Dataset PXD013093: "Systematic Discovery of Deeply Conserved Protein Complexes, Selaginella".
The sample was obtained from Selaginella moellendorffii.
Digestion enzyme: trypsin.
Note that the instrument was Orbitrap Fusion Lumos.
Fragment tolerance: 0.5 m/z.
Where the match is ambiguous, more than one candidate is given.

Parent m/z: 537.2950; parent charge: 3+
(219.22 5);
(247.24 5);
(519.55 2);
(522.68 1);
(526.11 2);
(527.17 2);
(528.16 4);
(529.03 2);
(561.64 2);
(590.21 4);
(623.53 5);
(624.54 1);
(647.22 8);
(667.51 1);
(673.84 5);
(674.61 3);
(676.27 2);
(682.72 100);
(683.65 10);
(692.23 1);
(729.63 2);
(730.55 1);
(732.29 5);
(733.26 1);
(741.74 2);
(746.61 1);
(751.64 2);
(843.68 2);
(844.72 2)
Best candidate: FVANGSGLLQPHELK 0.99
Mods: none | Monoisotopic mass: 1608.8624 Da | Bond coverage: 5 of 14 | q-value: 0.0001 | Protein: Sucrose synthase (SUS, D8S781) | Protein positions: 38-52 | Protein's organism: Selaginella moellendorffii | Measured neutral mass: 1608.863 Da | Order taken from the database: G5-Q10, P11-K15
Ions assigned: y5 at 623.53, y11^2 at 590.21, y12^2 at 647.22, y13^2 at 682.72, y14^2 at 732.29, b2 at 247.24, a2 at 219.22, y5 isotope at 624.54